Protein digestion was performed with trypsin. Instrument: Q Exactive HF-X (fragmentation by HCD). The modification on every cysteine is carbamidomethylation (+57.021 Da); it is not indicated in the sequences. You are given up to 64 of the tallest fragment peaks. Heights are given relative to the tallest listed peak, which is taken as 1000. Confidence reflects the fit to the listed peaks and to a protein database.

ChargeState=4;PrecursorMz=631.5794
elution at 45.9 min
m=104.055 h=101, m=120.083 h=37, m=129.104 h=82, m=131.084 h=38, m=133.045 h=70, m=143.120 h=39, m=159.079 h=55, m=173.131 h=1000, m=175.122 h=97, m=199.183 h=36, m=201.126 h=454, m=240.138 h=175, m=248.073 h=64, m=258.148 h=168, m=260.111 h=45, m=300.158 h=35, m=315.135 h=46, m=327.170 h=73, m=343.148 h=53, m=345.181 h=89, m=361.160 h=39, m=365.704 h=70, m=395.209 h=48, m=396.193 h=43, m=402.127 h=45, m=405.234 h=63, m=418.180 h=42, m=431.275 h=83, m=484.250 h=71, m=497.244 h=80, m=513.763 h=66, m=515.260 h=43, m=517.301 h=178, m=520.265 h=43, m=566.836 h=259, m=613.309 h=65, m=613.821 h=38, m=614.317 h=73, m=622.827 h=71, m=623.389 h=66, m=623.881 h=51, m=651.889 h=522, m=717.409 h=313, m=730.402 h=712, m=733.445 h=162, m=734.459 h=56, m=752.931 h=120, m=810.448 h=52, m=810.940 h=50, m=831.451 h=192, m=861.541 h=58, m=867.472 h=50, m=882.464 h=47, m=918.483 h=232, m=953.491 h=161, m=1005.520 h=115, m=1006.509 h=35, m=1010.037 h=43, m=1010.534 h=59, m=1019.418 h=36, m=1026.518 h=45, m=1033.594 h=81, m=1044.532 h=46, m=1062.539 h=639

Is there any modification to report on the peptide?
No, none to report.

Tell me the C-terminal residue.
R (arginine).

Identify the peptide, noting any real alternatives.
GTVCSLGDNDAMGLVGDKPLKGYR, 0.90

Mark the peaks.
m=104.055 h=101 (imm. M), m=120.083 h=37 (none), m=129.104 h=82 (none), m=131.084 h=38 (a2), m=133.045 h=70 (imm. C(cam)), m=143.120 h=39 (none), m=159.079 h=55 (b2), m=173.131 h=1000 (none), m=175.122 h=97 (y1), m=199.183 h=36 (none), m=201.126 h=454 (none), m=240.138 h=175 (b3-H2O), m=248.073 h=64 (none), m=258.148 h=168 (b3), m=260.111 h=45 (int AMG), m=300.158 h=35 (none), m=315.135 h=46 (none), m=327.170 h=73 (none), m=343.148 h=53 (int TVC-H2O), m=345.181 h=89 (none), m=361.160 h=39 (int TVC), m=365.704 h=70 (none), m=395.209 h=48 (y3), m=396.193 h=43 (none), m=402.127 h=45 (none), m=405.234 h=63 (none), m=418.180 h=42 (b4), m=431.275 h=83 (y7^2+), m=484.250 h=71 (none), m=497.244 h=80 (none), m=513.763 h=66 (none), m=515.260 h=43 (none), m=517.301 h=178 (y9^2+), m=520.265 h=43 (none), m=566.836 h=259 (y10^2+), m=613.309 h=65 (none), m=613.821 h=38 (none), m=614.317 h=73 (none), m=622.827 h=71 (none), m=623.389 h=66 (none), m=623.881 h=51 (none), m=651.889 h=522 (y12^2+), m=717.409 h=313 (y13^2+), m=730.402 h=712 (none), m=733.445 h=162 (y6), m=734.459 h=56 (none), m=752.931 h=120 (y14^2+), m=810.448 h=52 (y15^2+), m=810.940 h=50 (none), m=831.451 h=192 (none), m=861.541 h=58 (y7), m=867.472 h=50 (y16^2+), m=882.464 h=47 (none), m=918.483 h=232 (none), m=953.491 h=161 (y18^2+), m=1005.520 h=115 (none), m=1006.509 h=35 (none), m=1010.037 h=43 (y19^2+), m=1010.534 h=59 (y19^2+ isotope), m=1019.418 h=36 (b10), m=1026.518 h=45 (none), m=1033.594 h=81 (y9), m=1044.532 h=46 (none), m=1062.539 h=639 (none)

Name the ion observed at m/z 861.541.
m/z 861.541 = y7; the last 7 residues (KPLKGYR), charge 1+.